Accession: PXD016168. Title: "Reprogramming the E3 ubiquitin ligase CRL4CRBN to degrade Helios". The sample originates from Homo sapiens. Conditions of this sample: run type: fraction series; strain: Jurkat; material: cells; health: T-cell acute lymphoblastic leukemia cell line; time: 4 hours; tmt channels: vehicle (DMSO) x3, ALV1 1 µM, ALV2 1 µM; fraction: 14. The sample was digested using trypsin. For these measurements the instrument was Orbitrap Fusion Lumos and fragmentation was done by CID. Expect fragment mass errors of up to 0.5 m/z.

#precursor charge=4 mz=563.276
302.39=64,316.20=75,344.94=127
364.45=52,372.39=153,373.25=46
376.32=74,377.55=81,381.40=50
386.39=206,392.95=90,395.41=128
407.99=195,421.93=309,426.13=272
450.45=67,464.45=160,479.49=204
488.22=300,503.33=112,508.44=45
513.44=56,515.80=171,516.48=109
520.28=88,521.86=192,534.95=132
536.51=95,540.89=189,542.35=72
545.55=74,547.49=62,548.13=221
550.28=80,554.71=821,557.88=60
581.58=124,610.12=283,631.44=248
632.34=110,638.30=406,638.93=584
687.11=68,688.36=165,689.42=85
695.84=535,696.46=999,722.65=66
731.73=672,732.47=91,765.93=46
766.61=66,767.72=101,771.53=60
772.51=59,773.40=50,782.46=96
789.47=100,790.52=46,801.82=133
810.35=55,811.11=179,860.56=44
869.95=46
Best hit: (+229.16)-SWQGTADGGMMDRDHK(+229.16)
Certainty: secure, 99%
PTMs: a TMT 6/10/11-plex tag on the N-terminus and a TMT 6/10/11-plex tag on K16; Molecular formula: C88[13C]8H150N26[15N]2O30S2; Theoretical neutral mass: 2249.0723 Da; Explained intensity: 40%; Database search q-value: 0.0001; Source protein: Scaffold attachment factor B1 (SAFB, Q15424); Location: 832-847; Species: Homo sapiens; Measured neutral mass: 2249.075 Da; Order not shown by the fragments: S1-W2, G9-D12, R13-D14
Ions assigned:
- y11^2+, 731.73
- y10^2+, 695.84
- y9^2+, 638.30
- y11^3+ or b7^2+, 488.22
- y8^2+, 610.12
- y9^3+, 426.13
- b3, 631.44
- y12^3+, 521.86
- y13^3+, 540.89
- y6^2+ or y12-H2O^3+, 515.80
- b4, 688.36
- y10^3+, 464.45
- b2, 503.33
- b3 M+1, 632.34
- b5, 789.47
- y4^2+, 392.95
- b4 M+1, 689.42
- y1, 376.32
- y2, 513.44
- y13^2+, 810.35
- b5 M+1, 790.52